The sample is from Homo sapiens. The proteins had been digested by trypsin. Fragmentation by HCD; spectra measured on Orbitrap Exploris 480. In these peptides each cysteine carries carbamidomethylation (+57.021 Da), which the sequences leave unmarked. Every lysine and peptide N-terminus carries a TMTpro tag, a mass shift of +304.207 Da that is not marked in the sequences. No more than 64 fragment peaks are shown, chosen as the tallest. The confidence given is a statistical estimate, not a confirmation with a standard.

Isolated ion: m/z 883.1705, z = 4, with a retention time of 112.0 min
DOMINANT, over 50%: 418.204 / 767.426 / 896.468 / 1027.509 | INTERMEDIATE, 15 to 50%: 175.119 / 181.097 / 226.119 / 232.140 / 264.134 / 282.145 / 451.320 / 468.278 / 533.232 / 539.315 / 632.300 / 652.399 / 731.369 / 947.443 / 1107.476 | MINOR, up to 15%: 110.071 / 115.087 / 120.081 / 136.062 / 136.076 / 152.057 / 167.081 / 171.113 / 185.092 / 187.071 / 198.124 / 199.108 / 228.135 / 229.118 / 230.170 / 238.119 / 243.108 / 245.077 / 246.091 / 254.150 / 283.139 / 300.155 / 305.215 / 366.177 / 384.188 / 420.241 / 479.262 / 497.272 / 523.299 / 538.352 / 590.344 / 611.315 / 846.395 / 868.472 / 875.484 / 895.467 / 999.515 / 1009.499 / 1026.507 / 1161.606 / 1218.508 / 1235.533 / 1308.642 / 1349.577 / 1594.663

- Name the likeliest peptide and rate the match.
  1. YALDEMPTTLPQGTINMNQCTDVVDGEGR: almost certain

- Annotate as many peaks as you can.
  896.468 b5+; 1027.509 b6+; 418.204 y4+; 767.426 b4+; 652.399 b3+; 632.300 y6+; 533.232 y5+; 539.315 b2+; 232.140 y2+; 731.369 y7+; 226.119 int PQ; 1107.476 y10+; 947.443 y9+; 468.278 b1+; 175.119 y1+; 181.097 y3++; 846.395 y8+; 245.077 int DE; 384.188 int PQGT; 300.155 int ALD; 283.139 int PQG; 1349.577 y12+; 999.515 a6+; 611.315 int PQGTIN; 305.215 cleaved tag; 868.472 a5+; 199.108 int PT; 171.113 int PT-CO; 1235.533 y11+; 1594.663 y14+; 136.076 imm(Y); 229.118 int LD; 497.272 int PQGTI; 1218.508 y11-NH3+; 198.124 int PQ-CO; 1308.642 b9-H2O+; 243.108 int NQ; 187.071 int GE; 246.091 int NM; 1009.499 b6-H2O+; 228.135 int IN

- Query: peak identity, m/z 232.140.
  m/z 232.140 represents y2+, namely the last 2 residues (GR), charge 1+.